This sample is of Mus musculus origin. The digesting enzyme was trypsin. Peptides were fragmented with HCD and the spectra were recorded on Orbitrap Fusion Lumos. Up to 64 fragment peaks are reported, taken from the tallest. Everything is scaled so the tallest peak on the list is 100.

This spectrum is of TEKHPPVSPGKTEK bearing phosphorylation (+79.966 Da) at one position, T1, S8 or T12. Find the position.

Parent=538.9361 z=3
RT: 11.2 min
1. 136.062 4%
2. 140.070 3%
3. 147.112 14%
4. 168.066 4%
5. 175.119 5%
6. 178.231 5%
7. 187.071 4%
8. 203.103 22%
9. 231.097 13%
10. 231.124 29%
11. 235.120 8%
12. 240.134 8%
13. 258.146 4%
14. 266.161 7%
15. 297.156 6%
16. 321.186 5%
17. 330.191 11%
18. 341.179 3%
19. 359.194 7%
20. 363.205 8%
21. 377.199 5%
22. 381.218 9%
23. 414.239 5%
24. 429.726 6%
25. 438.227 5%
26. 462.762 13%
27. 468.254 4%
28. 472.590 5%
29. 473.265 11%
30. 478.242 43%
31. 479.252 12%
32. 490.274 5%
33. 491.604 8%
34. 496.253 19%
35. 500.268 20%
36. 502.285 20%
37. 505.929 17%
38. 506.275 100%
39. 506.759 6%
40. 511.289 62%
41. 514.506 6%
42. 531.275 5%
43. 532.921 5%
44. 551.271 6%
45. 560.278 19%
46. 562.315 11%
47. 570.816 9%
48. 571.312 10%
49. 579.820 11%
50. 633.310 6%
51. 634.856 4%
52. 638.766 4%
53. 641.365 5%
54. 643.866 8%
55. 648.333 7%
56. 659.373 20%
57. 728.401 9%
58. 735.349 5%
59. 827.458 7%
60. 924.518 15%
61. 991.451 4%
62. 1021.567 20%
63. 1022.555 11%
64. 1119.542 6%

The site is S8, and the peptide is written TEKHPPVS[+79.9663]PGKTEK. Putting the modification on S8 matches y6²⁺ at 330.191, y5 at 562.315 and y6 at 659.373; putting it on T12 does not. Supporting ion data: b2 at 231.097, b4 at 496.253 and y10²⁺ at 560.278. Fit: S8, not T1.

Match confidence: 0.99
Ions assigned:
- y1, 147.112
- y3, 377.199
- y5, 562.315
- y6, 659.373
- y6²⁺, 330.191
- y10, 1119.542
- y10²⁺, 560.278
- b2, 231.097
- b3, 359.194
- b4, 496.253
- b5²⁺, 297.156
- y2-H2O, 258.146
- y6-H2O, 641.365
- y6-H2O²⁺, 321.186
- y7-H3PO4, 728.401
- y8-H3PO4, 827.458
- y8-H3PO4²⁺, 414.239
- y9-H3PO4, 924.518
- y9-H3PO4²⁺, 462.762
- y10-H3PO4, 1021.567
- y10-H3PO4²⁺, 511.289
- y10-H2O²⁺, 551.271
- y11-H3PO4²⁺, 579.820
- y12-H3PO4²⁺, 643.866
- b3-H2O, 341.179
- b4-H2O, 478.242
- b8-H3PO4²⁺, 429.726
- b10-H3PO4²⁺, 506.759
- b11-H3PO4²⁺, 570.816
- a2, 203.103
- a4, 468.254
- precursor-H3PO4³⁺, 506.275
- precursor-H2O³⁺, 532.921
- HP internal, 235.120
- KH internal, 266.161